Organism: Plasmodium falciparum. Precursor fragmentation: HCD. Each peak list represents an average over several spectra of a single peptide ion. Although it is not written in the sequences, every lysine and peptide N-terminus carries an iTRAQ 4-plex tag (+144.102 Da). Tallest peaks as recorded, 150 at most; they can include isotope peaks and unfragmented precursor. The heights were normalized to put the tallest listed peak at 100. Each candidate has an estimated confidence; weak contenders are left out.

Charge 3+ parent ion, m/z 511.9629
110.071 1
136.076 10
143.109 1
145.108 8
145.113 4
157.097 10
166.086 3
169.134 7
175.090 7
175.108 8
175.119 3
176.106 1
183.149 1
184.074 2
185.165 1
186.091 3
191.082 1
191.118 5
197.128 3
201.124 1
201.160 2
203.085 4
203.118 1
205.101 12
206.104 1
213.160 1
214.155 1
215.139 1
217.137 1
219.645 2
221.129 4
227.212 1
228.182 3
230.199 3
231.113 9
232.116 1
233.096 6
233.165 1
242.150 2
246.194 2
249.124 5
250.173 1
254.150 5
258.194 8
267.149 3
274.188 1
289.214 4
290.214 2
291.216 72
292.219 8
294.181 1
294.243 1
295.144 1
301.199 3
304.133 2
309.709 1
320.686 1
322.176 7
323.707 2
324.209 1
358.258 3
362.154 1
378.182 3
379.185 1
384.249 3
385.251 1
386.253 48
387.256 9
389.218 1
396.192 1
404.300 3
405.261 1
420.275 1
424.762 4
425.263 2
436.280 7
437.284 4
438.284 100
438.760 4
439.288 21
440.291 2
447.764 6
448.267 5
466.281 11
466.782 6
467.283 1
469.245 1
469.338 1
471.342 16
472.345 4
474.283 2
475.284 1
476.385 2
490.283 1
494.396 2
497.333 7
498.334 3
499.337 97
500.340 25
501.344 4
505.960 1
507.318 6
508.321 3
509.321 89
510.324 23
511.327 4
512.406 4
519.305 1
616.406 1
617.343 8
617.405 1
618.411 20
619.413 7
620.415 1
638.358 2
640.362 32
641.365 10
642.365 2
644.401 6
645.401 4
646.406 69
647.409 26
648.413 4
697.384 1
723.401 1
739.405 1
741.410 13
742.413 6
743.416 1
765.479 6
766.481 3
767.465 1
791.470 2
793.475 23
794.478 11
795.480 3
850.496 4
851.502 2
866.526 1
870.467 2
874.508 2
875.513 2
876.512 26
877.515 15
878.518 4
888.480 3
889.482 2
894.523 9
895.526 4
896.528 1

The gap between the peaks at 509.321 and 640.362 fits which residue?
For a gap of 131.041, the match is methionine (M), with residue mass 131.040.

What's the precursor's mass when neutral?
The expression (m/z − 1.00728) × 3 evaluates to 1532.867 Da.

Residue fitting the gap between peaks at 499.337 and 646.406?
The spacing comes out at 147.069. That corresponds to phenylalanine (F), residue mass 147.068.

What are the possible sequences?
LQLFFTMAFK
Match confidence: firm

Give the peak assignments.
291.216 y1
438.284 y2
219.645 y2++
509.321 y3
640.362 y4
320.686 y4++
741.410 y5
888.480 y6
258.194 b1
386.253 b2
499.337 b3
646.406 b4
793.475 b5
894.523 b6
274.188 y1-NH3
420.275 y2-H2O
723.401 y5-H2O
870.467 y6-H2O
876.512 b6-H2O
230.199 a1
358.258 a2
471.342 a3
618.411 a4
765.479 a5
866.526 a6
505.960 precursor-H2O+++
175.090 internal-MA-CO
203.085 internal-MA
205.101 internal-TM-CO
214.155 internal-QL-CO
221.129 internal-FT-CO
231.113 internal-FT-H2O
233.096 internal-TM
242.150 internal-QL
249.124 internal-FT
267.149 internal-FF-CO
295.144 internal-FF
304.133 internal-TMA
378.182 internal-FFT-H2O
389.218 internal-QLF
396.192 internal-FFT
145.108 intact tag
206.104 internal-TM-CO isotope
232.116 internal-FT-H2O isotope
292.219 y1 isotope
379.185 internal-FFT-H2O isotope
387.256 b2 isotope
439.288 y2 isotope
440.291 y2 2nd isotope
472.345 a3 isotope
500.340 b3 isotope
501.344 b3 2nd isotope
510.324 y3 isotope
511.327 y3 2nd isotope
619.413 a4 isotope
620.415 a4 2nd isotope
641.365 y4 isotope
642.365 y4 2nd isotope
647.409 b4 isotope
648.413 b4 2nd isotope
742.413 y5 isotope
743.416 y5 2nd isotope
766.481 a5 isotope
794.478 b5 isotope
795.480 b5 2nd isotope
877.515 b6-H2O isotope
878.518 b6-H2O 2nd isotope
889.482 y6 isotope
895.526 b6 isotope
896.528 b6 2nd isotope

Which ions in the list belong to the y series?
y1, y2, y3, y4, y5 and y6.

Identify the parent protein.
High molecular weight rhoptry protein 2 (RhopH2, C0H571), residues 520 to 529.

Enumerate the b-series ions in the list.
b1, b2, b3, b4, b5 and b6.